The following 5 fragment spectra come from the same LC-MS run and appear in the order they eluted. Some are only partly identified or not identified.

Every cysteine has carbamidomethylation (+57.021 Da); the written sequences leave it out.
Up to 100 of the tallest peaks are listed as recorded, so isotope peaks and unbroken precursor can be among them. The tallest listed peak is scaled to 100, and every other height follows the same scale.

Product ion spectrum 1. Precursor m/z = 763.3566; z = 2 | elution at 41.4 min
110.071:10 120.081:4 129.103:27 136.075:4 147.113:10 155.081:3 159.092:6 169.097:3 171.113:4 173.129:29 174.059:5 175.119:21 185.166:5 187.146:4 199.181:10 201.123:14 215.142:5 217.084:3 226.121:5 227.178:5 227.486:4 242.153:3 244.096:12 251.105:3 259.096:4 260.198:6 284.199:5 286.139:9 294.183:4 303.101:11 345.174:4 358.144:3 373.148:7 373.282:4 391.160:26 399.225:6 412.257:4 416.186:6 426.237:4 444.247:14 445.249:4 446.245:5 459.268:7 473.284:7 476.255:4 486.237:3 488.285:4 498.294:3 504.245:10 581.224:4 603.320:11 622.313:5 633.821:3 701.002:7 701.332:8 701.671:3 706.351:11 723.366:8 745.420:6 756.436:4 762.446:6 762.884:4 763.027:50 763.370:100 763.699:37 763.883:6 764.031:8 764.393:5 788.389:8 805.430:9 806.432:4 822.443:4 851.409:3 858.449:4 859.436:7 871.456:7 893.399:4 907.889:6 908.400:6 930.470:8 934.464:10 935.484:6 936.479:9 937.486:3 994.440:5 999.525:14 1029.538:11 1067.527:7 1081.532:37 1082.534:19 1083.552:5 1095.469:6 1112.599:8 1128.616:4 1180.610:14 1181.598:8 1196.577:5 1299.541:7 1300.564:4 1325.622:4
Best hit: SLEEMNVNTDVFK
ID confidence: 0.90
Peak assignments: F immonium 120.081, y1-H2O 129.103, y1 147.113, a2 173.129, b2 201.123, y2 294.183, y6-NH3 706.351, y6 723.366, p++ 763.370, y7-NH3 805.430, y7-NH3 isotope 806.432, y7 822.443, y8 936.479, y8 isotope 937.486, y9 1067.527, y10 1196.577, y11 1325.622
Probable co-eluting peptide: GDILVVAAGQPEMVK (2+), giving b3 286.139, b4 399.225, b5 498.294, y5 603.320, y8 859.436, y11 1128.616

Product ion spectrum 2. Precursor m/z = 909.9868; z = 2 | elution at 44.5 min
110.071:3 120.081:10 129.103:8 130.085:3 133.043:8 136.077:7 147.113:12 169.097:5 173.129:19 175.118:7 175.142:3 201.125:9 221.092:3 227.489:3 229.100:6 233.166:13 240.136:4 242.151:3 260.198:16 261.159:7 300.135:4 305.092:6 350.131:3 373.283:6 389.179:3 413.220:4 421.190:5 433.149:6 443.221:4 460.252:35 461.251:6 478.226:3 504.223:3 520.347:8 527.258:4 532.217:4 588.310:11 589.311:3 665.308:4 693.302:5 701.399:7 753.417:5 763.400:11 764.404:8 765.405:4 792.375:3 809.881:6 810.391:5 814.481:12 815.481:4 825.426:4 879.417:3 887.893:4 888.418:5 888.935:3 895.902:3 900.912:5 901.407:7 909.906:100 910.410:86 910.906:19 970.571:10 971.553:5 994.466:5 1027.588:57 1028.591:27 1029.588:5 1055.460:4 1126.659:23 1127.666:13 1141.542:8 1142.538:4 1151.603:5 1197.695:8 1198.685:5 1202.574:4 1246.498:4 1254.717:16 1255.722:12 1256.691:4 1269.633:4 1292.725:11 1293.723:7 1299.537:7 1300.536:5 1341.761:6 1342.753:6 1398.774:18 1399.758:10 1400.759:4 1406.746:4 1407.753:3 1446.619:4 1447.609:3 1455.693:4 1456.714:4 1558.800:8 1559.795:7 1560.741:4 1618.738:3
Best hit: FLCGSGAVGGVLLQPSTR
ID confidence: 0.99
Peak assignments: F immonium 120.081, C(cam) immonium 133.043, y1 175.118, a2 233.166, internal LQ 242.151, b2 261.159, internal CGS 305.092, b3 421.190, y4-NH3 443.221, y4 460.252, y4 isotope 461.251, y5 588.310, y5 isotope 589.311, a7 665.308, b7 693.302, y6 701.399, b8 792.375, y7 814.481, y7 isotope 815.481, y9 970.571, y10 1027.588, y10 isotope 1028.591, y10 2nd isotope 1029.588, y11 1126.659, y11 isotope 1127.666, y12 1197.695, y13 1254.717, y13 isotope 1255.722, y14 1341.761, y14 isotope 1342.753, y15 1398.774, y16 1558.800, y16 isotope 1559.795

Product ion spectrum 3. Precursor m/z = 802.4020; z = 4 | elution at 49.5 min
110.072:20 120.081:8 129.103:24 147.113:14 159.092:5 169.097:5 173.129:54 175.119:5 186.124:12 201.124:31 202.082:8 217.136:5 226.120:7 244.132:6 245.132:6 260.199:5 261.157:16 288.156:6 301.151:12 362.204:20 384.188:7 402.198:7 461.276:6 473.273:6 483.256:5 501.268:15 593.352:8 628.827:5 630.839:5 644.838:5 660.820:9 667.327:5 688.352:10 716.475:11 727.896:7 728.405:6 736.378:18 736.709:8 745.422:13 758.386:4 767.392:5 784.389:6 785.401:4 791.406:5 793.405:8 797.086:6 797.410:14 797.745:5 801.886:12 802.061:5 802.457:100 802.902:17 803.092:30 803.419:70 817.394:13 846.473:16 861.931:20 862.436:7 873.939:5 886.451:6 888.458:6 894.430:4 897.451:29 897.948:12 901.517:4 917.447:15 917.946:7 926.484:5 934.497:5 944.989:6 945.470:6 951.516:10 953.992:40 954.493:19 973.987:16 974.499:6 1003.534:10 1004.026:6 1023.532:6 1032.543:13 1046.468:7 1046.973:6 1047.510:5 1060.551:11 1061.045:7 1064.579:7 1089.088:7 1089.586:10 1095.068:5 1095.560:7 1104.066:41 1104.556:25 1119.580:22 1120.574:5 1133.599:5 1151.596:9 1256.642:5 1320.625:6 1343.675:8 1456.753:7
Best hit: GKDEAMAIGGHWSPSLDGPDPEKDPFVLIK
ID confidence: 0.90
Peak assignments: H immonium 110.072, F immonium 120.081, y1-H2O 129.103, y1 147.113, W immonium 159.092, b2-NH3 169.097, b2 186.124, y2 260.199, b3 301.151, y10++ 593.352, y6 716.475, y13++ 727.896, y26+++ 926.484
Probable co-eluting peptide: SLSNVIAHEISHSWTGNLVTNK (3+), giving b2 201.124, y2 261.157, b3 288.156, y3 362.204, b4 402.198, y4 461.276, b5 501.268, y7 745.422, y8 846.473, b10 1064.579, y10 1119.580, y11 1256.642, y12 1343.675

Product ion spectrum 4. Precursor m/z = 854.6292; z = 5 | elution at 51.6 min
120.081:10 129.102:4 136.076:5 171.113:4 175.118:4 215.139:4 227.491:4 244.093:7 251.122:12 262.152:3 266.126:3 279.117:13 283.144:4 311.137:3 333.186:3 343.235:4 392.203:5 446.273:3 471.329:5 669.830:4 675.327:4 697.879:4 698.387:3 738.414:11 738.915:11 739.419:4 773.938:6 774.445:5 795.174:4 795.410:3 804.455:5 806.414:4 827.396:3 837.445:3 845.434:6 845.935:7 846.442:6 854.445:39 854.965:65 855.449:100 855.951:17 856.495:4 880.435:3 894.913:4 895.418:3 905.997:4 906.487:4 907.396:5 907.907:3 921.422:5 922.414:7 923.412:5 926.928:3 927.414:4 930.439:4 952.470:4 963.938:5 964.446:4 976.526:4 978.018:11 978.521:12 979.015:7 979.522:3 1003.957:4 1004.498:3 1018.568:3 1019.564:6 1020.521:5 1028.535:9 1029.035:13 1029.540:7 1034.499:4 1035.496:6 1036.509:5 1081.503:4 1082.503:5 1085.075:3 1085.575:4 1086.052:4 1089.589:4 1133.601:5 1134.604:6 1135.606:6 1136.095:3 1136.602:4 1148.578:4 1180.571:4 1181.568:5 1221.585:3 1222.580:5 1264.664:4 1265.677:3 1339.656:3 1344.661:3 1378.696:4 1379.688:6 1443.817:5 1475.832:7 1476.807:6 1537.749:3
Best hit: MFILDKVEGDTCSLNEFTITGSTYAPIGEIHKDDKPVK
ID confidence: 0.90
Peak assignments: F immonium 120.081, y1-H2O 129.102, Y immonium 136.076, a2 251.122, b2 279.117, y3 343.235, b3 392.203, y4 471.329, y13++ 738.414, y13++ isotope 738.915, y13++ 2nd isotope 739.419, y14++ 773.938, y14++ isotope 774.445, y22+++ 806.414, y16++ 905.997, b16++ 926.928, b8 976.526, y18++ 978.018, y18++ isotope 978.521, y18++ 2nd isotope 979.015, y18++ 3rd isotope 979.522, y19++ 1028.535, y19++ isotope 1029.035, y19++ 2nd isotope 1029.540, y20++ 1085.075, y20++ isotope 1085.575, y21++ 1135.606, b10 1148.578, b22-NH3++ 1221.585, y23-H2O++ 1264.664, y25-NH3++ 1378.696, y13 1475.832

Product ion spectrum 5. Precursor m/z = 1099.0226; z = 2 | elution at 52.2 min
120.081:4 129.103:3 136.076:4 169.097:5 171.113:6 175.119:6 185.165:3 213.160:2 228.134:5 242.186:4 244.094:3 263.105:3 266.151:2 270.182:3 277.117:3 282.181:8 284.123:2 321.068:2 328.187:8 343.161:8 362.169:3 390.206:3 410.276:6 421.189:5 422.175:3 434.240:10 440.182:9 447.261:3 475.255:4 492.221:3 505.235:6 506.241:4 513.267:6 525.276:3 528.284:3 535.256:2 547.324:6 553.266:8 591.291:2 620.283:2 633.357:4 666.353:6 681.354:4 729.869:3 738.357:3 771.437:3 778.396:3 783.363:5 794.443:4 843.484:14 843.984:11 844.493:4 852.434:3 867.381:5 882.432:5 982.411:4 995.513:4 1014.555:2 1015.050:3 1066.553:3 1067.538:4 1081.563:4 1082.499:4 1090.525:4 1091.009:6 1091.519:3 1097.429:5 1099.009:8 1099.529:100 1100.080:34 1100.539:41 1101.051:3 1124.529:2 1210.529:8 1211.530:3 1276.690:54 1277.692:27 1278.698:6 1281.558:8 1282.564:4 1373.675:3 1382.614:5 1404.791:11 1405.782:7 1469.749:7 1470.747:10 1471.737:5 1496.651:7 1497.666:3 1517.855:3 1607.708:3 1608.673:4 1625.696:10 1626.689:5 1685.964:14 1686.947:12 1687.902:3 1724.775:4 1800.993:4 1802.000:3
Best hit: LFCCFPGSMVVEHPEFLK
ID confidence: 0.60
Peak assignments: F immonium 120.081, y1-H2O 129.103, y2-H2O 242.186, b3 421.189, y5 633.357, y7-NH3 882.432, p-NH3++ 1090.525, y13 1469.749, y13 isotope 1470.747

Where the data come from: Organism of origin: Bos taurus. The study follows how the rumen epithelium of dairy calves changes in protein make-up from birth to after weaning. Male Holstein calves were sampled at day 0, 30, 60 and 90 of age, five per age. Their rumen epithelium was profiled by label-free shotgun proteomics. Rumen epithelium ground in liquid nitrogen, lysed in urea buffer, reduced, alkylated, acetone precipitated, trypsin digested and C18 desalted. Label-free nanoLC-MS/MS on a C18 column with a Q Exactive HF, data-dependent top-40 HCD. Conditions of this sample: strain: Holstein; material: rumen epithelium. The digesting enzyme was trypsin. Fragmentation by HCD; spectra measured on Q Exactive HF.